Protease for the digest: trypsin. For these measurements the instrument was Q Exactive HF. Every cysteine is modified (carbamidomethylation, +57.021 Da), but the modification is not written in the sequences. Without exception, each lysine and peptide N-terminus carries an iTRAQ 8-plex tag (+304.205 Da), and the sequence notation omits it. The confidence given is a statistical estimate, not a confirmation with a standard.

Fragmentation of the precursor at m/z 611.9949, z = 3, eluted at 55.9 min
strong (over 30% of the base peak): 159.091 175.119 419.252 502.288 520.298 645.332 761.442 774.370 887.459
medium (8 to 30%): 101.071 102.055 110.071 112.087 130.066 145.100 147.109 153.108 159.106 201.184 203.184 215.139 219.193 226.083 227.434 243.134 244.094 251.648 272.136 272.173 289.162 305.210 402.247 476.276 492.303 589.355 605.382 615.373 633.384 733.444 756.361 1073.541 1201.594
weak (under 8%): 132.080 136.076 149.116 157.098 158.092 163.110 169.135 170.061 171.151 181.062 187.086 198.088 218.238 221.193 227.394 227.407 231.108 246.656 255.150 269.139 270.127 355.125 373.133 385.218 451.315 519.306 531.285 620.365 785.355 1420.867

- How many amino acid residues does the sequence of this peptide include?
  Number of residues: 12.

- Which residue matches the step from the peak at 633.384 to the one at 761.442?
  The peaks are 128.058 apart, matching glutamine (Q) with residue mass 128.059.

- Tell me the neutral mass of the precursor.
  By the relation M = (m/z − 1.00728) × 3, M is 1832.963 Da.

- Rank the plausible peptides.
  NTIQWLENELNR - high

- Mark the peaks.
  imm(W): 159.091
b1: 419.252
b2: 520.298
y6: 774.370
b2-18: 502.288
b4: 761.442
y5: 645.332
y7: 887.459
y1: 175.119
b3: 633.384
imm(Q): 101.071
y8: 1073.541
y3: 402.247
y2-17: 272.136
y2: 289.162
a2: 492.303
y9: 1201.594
internal-EN: 244.094
b3-18: 615.373
whole tag: 305.210
y6-18: 756.361
internal-LE: 243.134
imm(R-17): 112.087
imm(E): 102.055
a3: 605.382
internal-TI: 215.139
internal-EN-18: 226.083
internal-ENE-18: 355.125
y3-17: 385.218
y1-17: 158.092
y4: 531.285
internal-ENE: 373.133

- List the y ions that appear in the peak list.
  y1, y2, y3, y4, y5, y6, y7, y8 and y9.

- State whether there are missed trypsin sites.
  No missed cleavages.

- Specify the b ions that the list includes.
  b1, b2, b3 and b4.